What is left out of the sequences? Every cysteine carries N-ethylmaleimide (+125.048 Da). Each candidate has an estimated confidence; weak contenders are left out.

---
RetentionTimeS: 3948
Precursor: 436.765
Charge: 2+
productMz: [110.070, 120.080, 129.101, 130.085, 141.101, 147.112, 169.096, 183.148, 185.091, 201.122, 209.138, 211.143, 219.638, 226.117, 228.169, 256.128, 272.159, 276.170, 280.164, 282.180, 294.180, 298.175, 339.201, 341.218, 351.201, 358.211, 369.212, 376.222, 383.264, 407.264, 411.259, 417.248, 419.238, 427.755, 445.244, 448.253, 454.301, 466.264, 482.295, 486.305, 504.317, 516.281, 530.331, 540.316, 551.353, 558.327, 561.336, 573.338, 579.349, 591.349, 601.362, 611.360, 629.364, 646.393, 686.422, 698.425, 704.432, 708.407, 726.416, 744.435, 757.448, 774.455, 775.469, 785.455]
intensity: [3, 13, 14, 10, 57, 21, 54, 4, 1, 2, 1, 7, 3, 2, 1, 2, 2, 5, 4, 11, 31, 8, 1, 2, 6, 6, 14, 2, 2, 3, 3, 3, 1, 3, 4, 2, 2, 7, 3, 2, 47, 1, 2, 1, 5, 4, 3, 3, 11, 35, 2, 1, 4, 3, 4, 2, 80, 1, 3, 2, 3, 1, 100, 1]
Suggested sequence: PALSPLFK [0.99]
Formula: C43H69N9O10 | Theoretical neutral mass: 871.5167 Da | Bond coverage: 7 of 7 | Measured neutral mass: 871.515 Da | Residues the ladder does not order: none
Labelled peaks: 775.469 = y7, 704.432 = y6, 141.101 = a2, 169.096 = b2, 504.317 = y4, 591.349 = y5, 294.180 = y2, 147.112 = y1, 369.212 = b4, 129.101 = y1-H2O, 120.080 = immonium F, 282.180 = b3, 579.349 = b6, 130.085 = y1-NH3, 298.175 = LSP internal, 466.264 = b5, 211.143 = PL internal, 358.211 = PLF internal, 351.201 = b4-H2O, 276.170 = y2-H2O, 551.353 = a6, 686.422 = y6-H2O, 183.148 = PL-CO internal, 445.244 = SPLF internal, 280.164 = LSP-H2O internal, 573.338 = y5-H2O, 407.264 = y3, 411.259 = LSPL internal, 427.755 = p-H2O++, 726.416 = b7, 561.336 = b6-H2O, 201.122 = LS internal, 341.218 = a4, 698.425 = a7, 486.305 = y4-H2O, 448.253 = b5-H2O, 272.159 = ALS internal, 185.091 = SP internal, 708.407 = b7-H2O

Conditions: Species listed for the study: Yarrowia lipolytica and Rhodotorula toruloides. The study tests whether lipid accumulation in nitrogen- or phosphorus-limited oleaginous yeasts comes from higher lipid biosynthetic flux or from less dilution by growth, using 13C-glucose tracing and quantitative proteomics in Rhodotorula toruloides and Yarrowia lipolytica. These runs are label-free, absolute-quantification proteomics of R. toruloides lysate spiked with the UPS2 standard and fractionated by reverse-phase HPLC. Sample conditions: strain: IFO0880; material: cells; method: label-free data-dependent acquisition, Orbitrap Fusion Lumos. Protein digestion was performed with trypsin. Fragmentation type: HCD.